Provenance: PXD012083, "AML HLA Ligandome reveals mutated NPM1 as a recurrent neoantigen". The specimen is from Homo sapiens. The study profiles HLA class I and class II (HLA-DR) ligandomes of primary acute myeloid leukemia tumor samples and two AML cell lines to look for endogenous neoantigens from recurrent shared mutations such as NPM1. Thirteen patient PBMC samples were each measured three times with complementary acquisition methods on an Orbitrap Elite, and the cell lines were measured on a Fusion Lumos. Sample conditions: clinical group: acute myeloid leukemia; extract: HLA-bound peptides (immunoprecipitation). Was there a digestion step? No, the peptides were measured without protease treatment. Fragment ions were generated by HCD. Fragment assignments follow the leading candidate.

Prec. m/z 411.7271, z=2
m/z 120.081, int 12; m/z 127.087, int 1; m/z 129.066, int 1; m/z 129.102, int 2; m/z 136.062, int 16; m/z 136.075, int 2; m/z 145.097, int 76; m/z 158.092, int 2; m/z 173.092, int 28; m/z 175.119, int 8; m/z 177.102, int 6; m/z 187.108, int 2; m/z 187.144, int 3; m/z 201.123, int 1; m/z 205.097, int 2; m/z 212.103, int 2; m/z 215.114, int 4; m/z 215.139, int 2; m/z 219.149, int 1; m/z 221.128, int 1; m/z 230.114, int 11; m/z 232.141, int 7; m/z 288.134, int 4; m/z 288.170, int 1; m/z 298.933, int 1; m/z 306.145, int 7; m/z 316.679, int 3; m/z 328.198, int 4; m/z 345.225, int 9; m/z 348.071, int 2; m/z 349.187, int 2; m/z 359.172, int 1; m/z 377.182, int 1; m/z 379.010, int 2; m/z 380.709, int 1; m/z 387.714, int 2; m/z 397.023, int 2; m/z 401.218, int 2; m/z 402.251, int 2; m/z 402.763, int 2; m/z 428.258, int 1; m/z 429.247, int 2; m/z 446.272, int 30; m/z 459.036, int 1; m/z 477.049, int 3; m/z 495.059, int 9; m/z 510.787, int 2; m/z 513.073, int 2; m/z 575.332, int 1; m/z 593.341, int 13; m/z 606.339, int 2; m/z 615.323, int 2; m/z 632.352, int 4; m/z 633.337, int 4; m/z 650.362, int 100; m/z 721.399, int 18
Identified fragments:
- 650.36: y6
- 145.10: a2
- 446.27: y4
- 173.09: b2
- 721.40: y7
- 593.34: y5
- 120.08: Imm-F
- 230.11: b3
- 345.23: y3
- 175.12: y1
- 306.15: internal-GFT
- 232.14: y2
- 177.10: internal-GF-28
- 215.11: y2-17
- 288.13: internal-GFT-18
- 328.20: y3-17
- 632.35: y6-18
- 633.34: y6-17
- 316.68: y6-18^2
- 187.14: internal-TI-28
- 205.10: internal-GF
- 212.10: b3-18
- 158.09: y1-17
- 349.19: a4
- 429.25: y4-17
- 215.14: internal-TI
- 129.07: internal-AG
- 575.33: y5-18
- 288.17: y5-18^2
- 377.18: b4
- 428.26: y4-18
- 359.17: b4-18
Proposed peptide: TAGFTIGR
Certainty: firm
Could also be: none found
Mods: none
Molecular formula: C36H59N11O11
Error: +0.1 ppm
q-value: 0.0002
Source protein: Mediator of RNA polymerase II transcription subunit 12 (MED12, Q93074)
Organism: Homo sapiens
Observed mass: 821.440 Da
Order not fixed by the main ion series: none